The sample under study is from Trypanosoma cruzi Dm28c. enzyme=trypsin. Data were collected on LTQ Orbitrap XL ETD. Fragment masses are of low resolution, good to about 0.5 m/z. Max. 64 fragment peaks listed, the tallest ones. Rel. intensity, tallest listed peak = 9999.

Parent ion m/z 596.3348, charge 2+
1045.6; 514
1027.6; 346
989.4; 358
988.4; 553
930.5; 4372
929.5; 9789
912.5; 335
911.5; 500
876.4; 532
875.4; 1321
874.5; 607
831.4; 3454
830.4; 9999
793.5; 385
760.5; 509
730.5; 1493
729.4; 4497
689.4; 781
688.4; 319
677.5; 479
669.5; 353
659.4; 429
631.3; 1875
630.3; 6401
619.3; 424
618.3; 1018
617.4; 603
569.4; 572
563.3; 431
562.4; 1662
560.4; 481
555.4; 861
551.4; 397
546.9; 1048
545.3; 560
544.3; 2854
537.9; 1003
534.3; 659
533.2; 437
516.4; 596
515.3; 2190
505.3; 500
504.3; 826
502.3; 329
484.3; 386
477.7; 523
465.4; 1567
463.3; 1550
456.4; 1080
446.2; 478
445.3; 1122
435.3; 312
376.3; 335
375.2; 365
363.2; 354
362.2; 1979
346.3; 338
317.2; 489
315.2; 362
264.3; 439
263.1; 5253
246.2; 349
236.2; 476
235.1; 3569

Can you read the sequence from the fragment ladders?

With m/z 596.3348 and charge 2+, the precursor has a neutral mass of 1190.655 Da.

y ladder from the C-terminus, baseline water + proton = 19.018:
y2 246.2: +227.2 = a gap consistent with A + R, or K/Q + V, or L/I + N
y3 317.2: +71.0 = A
y5 515.3: +198.1 = a gap consistent with P + T, or V + V
y6 630.3: +115.0 = D
y7 729.4: +99.1 = V
y8 830.4: +101.0 = T
y9 929.5: +99.1 = V
Gap between the last y ion and the whole peptide (MH+): 262.2 = a gap consistent with D + F, or D + M(+15.99), or M + M, or V + Y

b ladder from the N-terminus, baseline proton = 1.007:
b2 263.1: +262.1 = a gap consistent with D + F, or D + M(+15.99), or M + M, or V + Y
b3 362.2: +99.1 = V
b4 463.3: +101.1 = T
b5 562.4: +99.1 = V
b6 677.5: +115.1 = D
b8 875.4: +197.9 = a gap consistent with P + T, or V + V
b10 1045.6: +170.2 = a gap consistent with A + V, or G + L/I
From the final b ion to the full peptide (MH+, water subtracted): 128.1 = K/Q

Across the two ladders, b 1045.6 to the complement of y 246.2: 99.1 = V

These steps get as far as [262.1]VTVD[197.9]AV(K/Q), leaving the gaps open.

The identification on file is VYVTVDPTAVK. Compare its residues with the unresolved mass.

262.1: VY, 262.132 by calculation
197.9: PT, 198.100 by calculation
Whole peptide: calculated 1190.655 Da, measured 1190.655.

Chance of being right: 99%
Ions assigned:
* 235.1 = a2
* 246.2 = y2
* 263.1 = b2
* 317.2 = y3
* 362.2 = b3
* 363.2 = b3 13C
* 435.3 = a4
* 445.3 = b4-H2O
* 456.4 = y9-H2O^2+
* 463.3 = b4
* 465.4 = y9^2+
* 515.3 = y5
* 516.4 = y5 13C
* 534.3 = a5
* 537.9 = y10-H2O^2+
* 544.3 = b5-H2O
* 545.3 = b5-H2O 13C
* 546.9 = y10^2+
* 562.4 = b5
* 563.3 = b5 13C
* 630.3 = y6
* 631.3 = y6 13C
* 659.4 = b6-H2O
* 677.5 = b6
* 729.4 = y7
* 730.5 = y7 13C
* 830.4 = y8
* 831.4 = y8 13C
* 875.4 = b8
* 876.4 = b8 13C
* 911.5 = y9-H2O
* 929.5 = y9
* 930.5 = y9 13C
* 1027.6 = b10-H2O
* 1045.6 = b10